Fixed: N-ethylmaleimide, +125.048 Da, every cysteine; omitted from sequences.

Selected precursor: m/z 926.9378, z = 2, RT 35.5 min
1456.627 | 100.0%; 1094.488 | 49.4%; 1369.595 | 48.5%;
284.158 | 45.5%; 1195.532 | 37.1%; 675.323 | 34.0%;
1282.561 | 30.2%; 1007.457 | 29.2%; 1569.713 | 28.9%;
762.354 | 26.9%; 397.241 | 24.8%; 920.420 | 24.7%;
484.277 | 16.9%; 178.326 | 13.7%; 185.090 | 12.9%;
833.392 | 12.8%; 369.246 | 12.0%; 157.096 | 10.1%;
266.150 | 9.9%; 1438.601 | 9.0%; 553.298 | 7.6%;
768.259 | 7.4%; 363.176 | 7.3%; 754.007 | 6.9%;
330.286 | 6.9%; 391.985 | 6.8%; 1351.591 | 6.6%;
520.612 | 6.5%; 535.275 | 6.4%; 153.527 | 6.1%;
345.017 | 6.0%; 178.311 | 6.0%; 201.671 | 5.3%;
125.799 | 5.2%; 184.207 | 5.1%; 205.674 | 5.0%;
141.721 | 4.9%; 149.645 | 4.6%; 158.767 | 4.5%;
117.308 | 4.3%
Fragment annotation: y3 363.176, y7 675.323, y8 762.354, y9 833.392, y10 920.420, y11 1007.457, y12 1094.488, y13 1195.532, y14 1282.561, y15 1369.595, y16 1456.627, y17 1569.713, b2 185.090, b3 284.158, b4 397.241, b5 484.277, y15-H2O 1351.591, y16-H2O 1438.601, b3-H2O 266.150, b6-H2O 553.298, a2 157.096, a4 369.246
Matches: {"SPVLSSSTSSSASPSGAGMR": "99%"}
Modified residues: none | Elemental formula: C73H125N23O31S | Monoisotopic mass: 1851.8633 Da | Bond coverage: 13 of 19 | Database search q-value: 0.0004 | Protein: Transport protein Avl9-domain containing protein (FGENESH: predicted gene_6.254, A0A0K3CJU6) | Position in protein: 129-148 | Measured neutral mass: 1851.861 Da | Order not fixed by the main ion series: S1-P2, P14-A17, G18-R20

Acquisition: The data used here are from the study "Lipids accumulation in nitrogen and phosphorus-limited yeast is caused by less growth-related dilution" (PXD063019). The study covers Yarrowia lipolytica and Rhodotorula toruloides. Sample details: strain: IFO0880; material: cells; method: label-free data-dependent acquisition, Orbitrap Fusion Lumos. Digestion enzyme: trypsin. Fragmentation type: HCD.